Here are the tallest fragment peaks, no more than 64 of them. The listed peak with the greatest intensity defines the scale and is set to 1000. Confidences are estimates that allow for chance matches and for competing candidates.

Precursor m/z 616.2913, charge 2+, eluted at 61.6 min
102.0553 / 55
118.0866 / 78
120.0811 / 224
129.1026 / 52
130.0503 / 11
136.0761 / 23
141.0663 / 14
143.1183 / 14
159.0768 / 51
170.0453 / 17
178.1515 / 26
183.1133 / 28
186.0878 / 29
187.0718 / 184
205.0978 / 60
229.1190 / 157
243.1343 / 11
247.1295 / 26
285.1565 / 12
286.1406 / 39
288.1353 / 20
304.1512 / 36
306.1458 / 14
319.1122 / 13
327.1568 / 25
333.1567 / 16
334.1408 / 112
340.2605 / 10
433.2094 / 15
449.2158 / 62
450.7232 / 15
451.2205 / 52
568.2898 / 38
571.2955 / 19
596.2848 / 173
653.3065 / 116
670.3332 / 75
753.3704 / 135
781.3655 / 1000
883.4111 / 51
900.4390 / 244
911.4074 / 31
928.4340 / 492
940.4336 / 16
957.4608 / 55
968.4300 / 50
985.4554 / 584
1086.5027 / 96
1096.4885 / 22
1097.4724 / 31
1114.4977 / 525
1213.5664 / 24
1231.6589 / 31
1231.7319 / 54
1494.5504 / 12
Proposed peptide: REYFGQFGEV [99%]
PTMs: none; Elemental formula: C57H78N14O17; Calculated mass: 1230.5669 Da; Organism: Homo sapiens
Ions assigned: 118.09 -> y1, 247.13 -> y2, 304.15 -> y3, 451.22 -> y4, 449.22 -> b3, 596.28 -> b4, 653.31 -> b5, 327.16 -> b5^2, 781.37 -> b6, 928.43 -> b7, 985.46 -> b8, 1114.50 -> b9, 229.12 -> y2-18, 286.14 -> y3-18, 433.21 -> y4-18, 911.41 -> b7-17, 968.43 -> b8-17, 1096.49 -> b9-18, 1097.47 -> b9-17, 568.29 -> a4, 753.37 -> a6, 900.44 -> a7, 957.46 -> a8, 1086.50 -> a9, 159.08 -> internal GE-28, 186.09 -> internal GQ, 187.07 -> internal GE, 205.10 -> internal FG, 333.16 -> internal FGQ, 334.14 -> internal FGE, 102.06 -> imm. E, 120.08 -> imm. F, 136.08 -> imm. Y

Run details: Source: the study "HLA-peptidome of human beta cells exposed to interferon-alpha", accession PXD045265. The analysed material came from Homo sapiens. Sample conditions: strain: ECN90 beta-cell line; material: pancreatic beta cells; treatment: interferon-alpha; fraction: odd HPLC fractions pool. Peptides analyzed as is, no protease digest. MS/MS acquired on Q Exactive HF.